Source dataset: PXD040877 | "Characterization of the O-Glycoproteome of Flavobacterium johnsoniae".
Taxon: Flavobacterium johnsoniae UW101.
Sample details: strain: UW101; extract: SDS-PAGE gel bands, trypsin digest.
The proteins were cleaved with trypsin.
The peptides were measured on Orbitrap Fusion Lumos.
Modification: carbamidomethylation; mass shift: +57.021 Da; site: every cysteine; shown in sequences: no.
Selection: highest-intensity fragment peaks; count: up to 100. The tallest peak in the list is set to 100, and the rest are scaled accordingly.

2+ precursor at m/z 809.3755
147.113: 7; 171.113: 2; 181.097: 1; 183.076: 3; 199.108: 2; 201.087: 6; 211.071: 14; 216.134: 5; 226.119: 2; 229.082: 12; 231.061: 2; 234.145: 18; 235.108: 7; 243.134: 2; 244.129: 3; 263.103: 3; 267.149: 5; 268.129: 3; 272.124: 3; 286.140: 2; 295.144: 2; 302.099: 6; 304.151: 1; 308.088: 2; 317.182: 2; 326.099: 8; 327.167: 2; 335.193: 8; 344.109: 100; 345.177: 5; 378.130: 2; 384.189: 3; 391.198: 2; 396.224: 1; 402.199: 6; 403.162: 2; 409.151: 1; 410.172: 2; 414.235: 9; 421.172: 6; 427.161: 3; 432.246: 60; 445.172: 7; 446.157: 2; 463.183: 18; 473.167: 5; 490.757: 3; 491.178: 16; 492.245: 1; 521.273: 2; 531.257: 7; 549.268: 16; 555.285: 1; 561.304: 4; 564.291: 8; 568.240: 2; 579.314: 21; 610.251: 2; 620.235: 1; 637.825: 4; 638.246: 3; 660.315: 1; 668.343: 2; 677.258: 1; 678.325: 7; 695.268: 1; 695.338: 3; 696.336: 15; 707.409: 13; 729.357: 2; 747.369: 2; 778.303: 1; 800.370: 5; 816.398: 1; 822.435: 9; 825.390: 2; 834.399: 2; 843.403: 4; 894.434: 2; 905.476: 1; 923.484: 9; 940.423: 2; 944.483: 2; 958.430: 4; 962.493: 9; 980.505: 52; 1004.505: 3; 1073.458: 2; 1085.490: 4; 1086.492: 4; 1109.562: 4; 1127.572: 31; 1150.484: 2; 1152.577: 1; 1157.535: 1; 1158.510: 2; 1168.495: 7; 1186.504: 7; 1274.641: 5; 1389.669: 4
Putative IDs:
* (+42.01)-ADDFFGTDKFPTSK	highly likely, 85%
Mods: acetylation on the N-terminus; Chemical formula: C74H104N16O25; Error: +0.4 ppm; Share of listed intensity explained: 81%; Cleavages seen: 12 of 13; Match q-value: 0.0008; Protein match: Lipid/polyisoprenoid-binding YceI-like domain-containing protein (Fjoh_4888, A5FA81); Position in protein: 94-107; Organism: Flavobacterium johnsoniae; Precursor neutral mass: 1616.736 Da; Order taken from the database: A1-D2
Peak assignments: b(3)+ = 344.109, y(4)+ = 432.246, y(9)+ = 980.505, y(10)+ = 1127.572, y(5)+ = 579.314, a(4)+ = 463.183, y(2)+ = 234.145, b(4)+ = 491.178, b(2)-H2O+ = 211.071, y(6)+ = 707.409, b(2)+ = 229.082, y(4)-H2O+ = 414.235, y(7)+ = 822.435, y(9)-H2O+ = 962.493, y(8)+ = 923.484, y(10)++ = 564.291, b(3)-H2O+ = 326.099, y(3)+ = 335.193, int. DF-CO = 235.108, y(1)+ = 147.113, b(10)-H2O+ = 1168.495, b(10)+ = 1186.504, int. FGTD = 421.172, a(2)+ = 201.087, int. GTDK = 402.199, int. FF-CO = 267.149, int. TDK = 345.177, y(11)+ = 1274.641, prec-H2O++ = 800.370, b(4)-H2O+ = 473.167, y(2)-H2O+ = 216.134, y(10)-H2O+ = 1109.562, y(5)-H2O+ = 561.304, y(12)+ = 1389.669, y(11)++ = 637.825, int. DK = 244.129, int. DF = 263.103, y(9)++ = 490.757, y(12)++ = 695.338, int. PTS-H2O = 268.129, b(5)+ = 638.246, int. DDF = 378.130, int. DD = 231.061, int. PT = 199.108, y(3)-H2O+ = 317.182, int. TDK-H2O = 327.167, a(10)+ = 1158.510, int. FF = 295.144, int. PTS = 286.140, int. PT-CO = 171.113, int. DFF = 410.172, a(5)+ = 610.251, int. DKF = 391.198, b(5)-H2O+ = 620.235, b(6)+ = 695.268, y(10)-H2O++ = 555.285, int. PT-H2O = 181.097, b(7)-H2O+ = 778.303, int. TDKF = 492.245, y(8)-H2O+ = 905.476, b(6)-H2O+ = 677.258